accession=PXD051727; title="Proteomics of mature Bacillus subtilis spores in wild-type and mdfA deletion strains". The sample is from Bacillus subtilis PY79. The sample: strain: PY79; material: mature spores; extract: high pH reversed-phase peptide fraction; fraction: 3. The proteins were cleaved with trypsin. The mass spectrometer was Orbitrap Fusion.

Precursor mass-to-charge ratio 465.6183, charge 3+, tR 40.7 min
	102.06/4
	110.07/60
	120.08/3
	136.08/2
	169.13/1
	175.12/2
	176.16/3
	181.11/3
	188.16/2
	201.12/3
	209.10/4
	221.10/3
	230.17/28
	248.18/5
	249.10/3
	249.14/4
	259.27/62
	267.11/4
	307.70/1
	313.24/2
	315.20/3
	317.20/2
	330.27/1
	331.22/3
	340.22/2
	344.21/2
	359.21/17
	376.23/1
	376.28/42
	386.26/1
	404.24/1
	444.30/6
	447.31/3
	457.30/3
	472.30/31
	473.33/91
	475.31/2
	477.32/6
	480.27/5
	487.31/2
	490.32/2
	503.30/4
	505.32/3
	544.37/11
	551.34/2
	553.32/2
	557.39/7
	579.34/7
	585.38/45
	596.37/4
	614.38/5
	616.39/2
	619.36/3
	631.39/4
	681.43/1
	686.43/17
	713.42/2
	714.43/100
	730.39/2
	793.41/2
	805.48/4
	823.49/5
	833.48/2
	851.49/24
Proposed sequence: (+229.16)-ELLEHAPK(+229.16) (0.99)
Chemical formula: C58[13C]8H109N13[15N]2O17
Calculated monoisotopic mass: 1393.8335 Da
Intensity explained: 74%
Protein match: Probable 2-ketogluconate reductase (yvcT, O32264)
Organism: Bacillus subtilis
Ion assignments:
  102.06 immonium E
  110.07 immonium H
  181.11 internal HA-CO
  209.10 internal HA
  230.17 tag ion
  249.10 internal EH-H2O
  267.11 internal EH
  331.22 a1
  359.21 b1
  376.28 y1
  444.30 a2
  472.30 b2
  473.33 y2
  544.37 y3
  557.39 a3
  585.38 b3
  681.43 y4
  686.43 a4
  714.43 b4
  823.49 a5
  833.48 b5-H2O
  851.49 b5